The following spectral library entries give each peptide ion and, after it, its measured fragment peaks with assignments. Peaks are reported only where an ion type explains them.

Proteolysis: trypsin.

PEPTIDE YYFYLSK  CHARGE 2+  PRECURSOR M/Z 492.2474
120.081 23 imm. F
129.102 52 y1-H2O
136.076 100 imm. Y
216.134 3 y2-H2O
234.144 18 y2
249.159 2 internal YL-CO
277.154 3 internal YL
283.144 12 internal YF-CO
299.139 28 a2
311.140 17 internal YF
327.134 4 b2
347.229 11 y3
424.225 4 internal FYL
510.294 10 y4
657.360 22 y5
820.421 12 y6
983.483 17 prec
Estimated probability: 0.98

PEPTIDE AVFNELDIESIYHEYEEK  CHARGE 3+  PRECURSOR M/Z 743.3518
110.071 8 imm. H
120.081 100 imm. F
136.076 6 imm. Y
143.118 85 a2
147.113 10 y1
171.113 28 b2
201.122 16 internal SI
226.082 5 internal NE-H2O
229.118 9 internal LD
234.124 5 internal FN-CO
244.095 21 internal NE
258.145 10 y2-H2O
262.119 25 internal FN
276.155 10 y2
340.150 8 y5-H2O++
358.161 8 internal ELD
387.191 6 y3-H2O
391.161 19 internal FNE
405.197 4 y3
430.173 5 internal YHE
472.203 9 internal NELD
568.262 15 y4
679.297 6 y5-H2O
697.307 20 y5
834.367 38 y6
997.425 44 y7
1110.510 13 y8
1197.544 49 y9
1308.571 10 y10-H2O
1326.584 44 y10
1439.668 12 y11
1554.699 17 y12
1778.813 7 y14-H2O
1796.830 6 y14
1910.881 4 y15
Estimated probability: 0.99